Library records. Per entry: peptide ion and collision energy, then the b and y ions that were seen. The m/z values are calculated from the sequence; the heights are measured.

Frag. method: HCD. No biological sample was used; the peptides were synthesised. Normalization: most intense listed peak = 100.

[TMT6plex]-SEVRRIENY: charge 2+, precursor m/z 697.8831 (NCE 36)
  (182.081 9) = y1
  (296.124 7) = y2
  (317.202 15) = b1
  (429.261 23) = b5++
  (446.245 51) = b2
  (475.264 23) = y7++
  (485.803 16) = b6++
  (545.313 23) = b3
  (550.325 100) = b7++
  (607.346 86) = b8++
  (694.352 34) = y5
  (701.414 17) = b4
  (949.521 32) = y7
  (1078.564 7) = y8

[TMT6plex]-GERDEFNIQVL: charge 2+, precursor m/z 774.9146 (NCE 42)
  (132.102 9) = y1
  (231.170 13) = y2
  (287.192 4) = b1
  (408.706 20) = b5++
  (416.234 8) = b2
  (482.240 11) = b6++
  (539.262 100) = b7++
  (595.804 16) = b8++
  (659.833 25) = b9++
  (687.362 8) = b4
  (816.405 6) = b5
  (963.473 5) = b6
  (1077.516 37) = b7
  (1190.600 7) = b8
  (1318.659 4) = b9

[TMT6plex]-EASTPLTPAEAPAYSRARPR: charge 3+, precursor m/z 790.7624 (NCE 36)
  (175.119 38) = y1
  (272.172 48) = y2
  (359.213 52) = b1
  (430.250 43) = b2
  (517.282 33) = b3
  (537.302 14) = y9++
  (572.820 90) = y10++
  (618.330 100) = b4
  (721.387 29) = y13++
  (771.910 10) = y14++
  (828.466 48) = b6
  (876.979 48) = y16++
  (927.503 14) = y17++
  (929.514 86) = b7
  (971.019 24) = y18++
  (976.544 10) = y8
  (1006.537 33) = y19++
  (1050.058 14) = b18++
  (1073.596 19) = y9
  (1098.584 48) = b19++
  (1226.647 33) = b10

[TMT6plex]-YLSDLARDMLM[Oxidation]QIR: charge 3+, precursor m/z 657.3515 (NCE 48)
  (175.119 85) = y1
  (288.203 11) = y2
  (393.234 49) = b1
  (416.262 14) = y3
  (506.318 22) = b2
  (524.803 7) = b7++
  (563.297 2) = y4
  (582.317 44) = b8++
  (593.350 14) = b3
  (647.837 19) = b9++
  (704.379 10) = b10++
  (708.377 100) = b4
  (821.461 15) = b5
  (892.498 7) = b6

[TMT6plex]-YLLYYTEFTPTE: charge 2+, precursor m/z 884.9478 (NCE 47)
  (148.060 10) = y1
  (249.108 30) = y2
  (346.161 14) = y3
  (393.234 77) = b1
  (506.318 100) = b2
  (619.402 98) = b3
  (782.465 49) = b4
  (945.528 11) = b5
  (1046.576 4) = b6
  (1175.619 2) = b7